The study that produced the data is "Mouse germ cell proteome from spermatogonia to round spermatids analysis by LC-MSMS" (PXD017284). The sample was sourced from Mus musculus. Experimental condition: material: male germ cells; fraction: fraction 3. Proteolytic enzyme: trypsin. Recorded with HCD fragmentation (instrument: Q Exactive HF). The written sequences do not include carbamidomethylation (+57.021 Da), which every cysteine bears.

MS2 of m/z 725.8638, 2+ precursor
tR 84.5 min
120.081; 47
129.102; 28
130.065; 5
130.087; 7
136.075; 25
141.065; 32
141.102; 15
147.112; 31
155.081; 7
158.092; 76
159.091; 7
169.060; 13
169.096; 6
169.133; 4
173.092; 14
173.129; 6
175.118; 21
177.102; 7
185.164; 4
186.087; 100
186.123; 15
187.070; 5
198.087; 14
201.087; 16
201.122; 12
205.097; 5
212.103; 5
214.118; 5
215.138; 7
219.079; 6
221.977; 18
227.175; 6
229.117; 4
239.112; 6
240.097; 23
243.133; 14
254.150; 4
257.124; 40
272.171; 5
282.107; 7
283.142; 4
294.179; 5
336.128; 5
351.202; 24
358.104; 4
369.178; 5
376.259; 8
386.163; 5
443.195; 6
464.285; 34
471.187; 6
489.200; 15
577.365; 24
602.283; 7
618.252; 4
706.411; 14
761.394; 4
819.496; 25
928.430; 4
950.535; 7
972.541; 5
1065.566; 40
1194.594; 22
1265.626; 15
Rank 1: NAAEN(deam)MLEILGFK, secure
Mods: deamidation on N5 | Molecular formula: C64H103N15O21S | Monoisotopic mass: 1449.7174 Da | Error: -3.0 ppm | Explained intensity: 70% | Bond coverage: 11 of 12 | From protein: Double-stranded RNA-binding protein Staufen homolog 1 (Stau1, Q9Z108) | Location: 253-265 | Measured neutral mass: 1449.713 Da
Matched peaks:
120.081; 47 [imm. F]
129.102; 28 [y1-H2O]
130.065; 5 [n/a]
130.087; 7 [y1-NH3]
136.075; 25 [n/a]
141.065; 32 [n/a]
141.102; 15 [n/a]
147.112; 31 [y1]
155.081; 7 [n/a]
158.092; 76 [a2]
159.091; 7 [n/a]
169.060; 13 [b2-NH3]
169.096; 6 [n/a]
169.133; 4 [n/a]
173.092; 14 [int(AE-CO)]
173.129; 6 [n/a]
175.118; 21 [n/a]
177.102; 7 [int(GF-CO)]
185.164; 4 [n/a]
186.087; 100 [b2]
186.123; 15 [n/a]
187.070; 5 [n/a]
198.087; 14 [n/a]
201.087; 16 [int(AE)]
201.122; 12 [n/a]
205.097; 5 [int(GF)]
212.103; 5 [n/a]
214.118; 5 [n/a]
215.138; 7 [int(LE-CO)]
219.079; 6 [n/a]
221.977; 18 [n/a]
227.175; 6 [int(IL)]
229.117; 4 [n/a]
239.112; 6 [b3-H2O]
240.097; 23 [b3-NH3]
243.133; 14 [int(LE)]
254.150; 4 [n/a]
257.124; 40 [b3]
272.171; 5 [n/a]
282.107; 7 [n/a]
283.142; 4 [n/a]
294.179; 5 [y2]
336.128; 5 [n/a]
351.202; 24 [y3]
358.104; 4 [n/a]
369.178; 5 [n/a]
376.259; 8 [n/a]
386.163; 5 [b4]
443.195; 6 [n/a]
464.285; 34 [y4]
471.187; 6 [n/a]
489.200; 15 [int(EN(deam)ML)]
577.365; 24 [y5]
602.283; 7 [n/a]
618.252; 4 [n/a]
706.411; 14 [y6]
761.394; 4 [n/a]
819.496; 25 [y7]
928.430; 4 [n/a]
950.535; 7 [y8]
972.541; 5 [n/a]
1065.566; 40 [y9]
1194.594; 22 [y10]
1265.626; 15 [y11]